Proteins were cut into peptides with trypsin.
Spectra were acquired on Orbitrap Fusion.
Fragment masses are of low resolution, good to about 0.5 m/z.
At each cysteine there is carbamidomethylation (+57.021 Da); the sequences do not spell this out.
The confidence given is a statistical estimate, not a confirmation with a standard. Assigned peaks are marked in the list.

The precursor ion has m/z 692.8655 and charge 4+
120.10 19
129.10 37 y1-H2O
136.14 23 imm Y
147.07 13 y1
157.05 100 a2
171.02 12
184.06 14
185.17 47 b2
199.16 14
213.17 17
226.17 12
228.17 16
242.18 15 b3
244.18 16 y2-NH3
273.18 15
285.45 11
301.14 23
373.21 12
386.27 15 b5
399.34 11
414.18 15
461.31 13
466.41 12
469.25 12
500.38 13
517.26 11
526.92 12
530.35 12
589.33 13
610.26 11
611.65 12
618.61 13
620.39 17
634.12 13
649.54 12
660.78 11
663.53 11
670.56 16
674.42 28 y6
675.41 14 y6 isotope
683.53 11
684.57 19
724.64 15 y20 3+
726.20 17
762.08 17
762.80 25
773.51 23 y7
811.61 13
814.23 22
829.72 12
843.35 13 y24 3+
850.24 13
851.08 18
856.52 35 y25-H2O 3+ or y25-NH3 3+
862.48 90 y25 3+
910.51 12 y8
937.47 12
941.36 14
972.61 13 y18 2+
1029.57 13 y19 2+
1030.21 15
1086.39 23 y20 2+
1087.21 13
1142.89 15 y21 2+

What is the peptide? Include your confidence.
ALGSGVIINADKGYAVTNNHVVENANK (99%)

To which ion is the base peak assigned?
m/z 157.05 is identified as a2, representing the first 2 residues (AL), charge 1+, minus CO.

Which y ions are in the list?
y1, y6, y7, y8, y18, y19, y20, y21, y24 and y25.

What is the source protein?
Probable serine protease do-like (degP, P57322), residues 114 to 140.

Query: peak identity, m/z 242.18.
m/z 242.18, ion b3, the first 3 residues (ALG), charge 1+.